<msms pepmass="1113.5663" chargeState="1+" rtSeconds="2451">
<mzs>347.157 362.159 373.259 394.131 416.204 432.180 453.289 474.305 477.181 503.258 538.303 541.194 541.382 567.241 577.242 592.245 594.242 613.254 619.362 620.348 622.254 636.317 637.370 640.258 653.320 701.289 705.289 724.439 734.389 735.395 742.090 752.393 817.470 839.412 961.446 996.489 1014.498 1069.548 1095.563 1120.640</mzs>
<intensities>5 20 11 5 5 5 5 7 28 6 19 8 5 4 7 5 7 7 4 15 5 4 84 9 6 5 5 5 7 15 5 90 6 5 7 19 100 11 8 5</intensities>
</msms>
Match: FVDDYTVRV (98%)
Mods: none
Molecular formula: C51H76N12O16
Monoisotopic mass: 1112.5502 Da
Error: +7.9 ppm
Cleavages seen: 5 of 8
Source protein: 26S proteasome non-ATPase regulatory subunit 14 (PSMD14, O00487)
Protein positions: 61-69
Taxon: Homo sapiens
Neutral mass: 1112.559 Da
Residues whose order the peaks leave open: F1-D3, V7-R8
Peak identities:
| m/z | ion |
|---|---|
| 373.26 | y3 |
| 474.31 | y4 |
| 637.37 | y5 |
| 752.39 | y6 |
| 362.16 | b3 |
| 477.18 | b4 |
| 640.26 | b5 |
| 996.49 | b8 |
| 619.36 | y5-H2O |
| 620.35 | y5-NH3 |
| 734.39 | y6-H2O |
| 735.40 | y6-NH3 |
| 622.25 | b5-H2O |
| 1095.56 | prec-H2O |
| 394.13 | int. DDY |

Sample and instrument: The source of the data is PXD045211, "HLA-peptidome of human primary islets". Source species: Homo sapiens. Conditions of this sample: material: pancreatic islets; clinical group: non-diabetic donor; treatment: none (untreated); extract: HLA class I-bound peptides (W6/32 immunoprecipitation). Enzyme field: none; sample not digested. Data were collected on timsTOF SCP.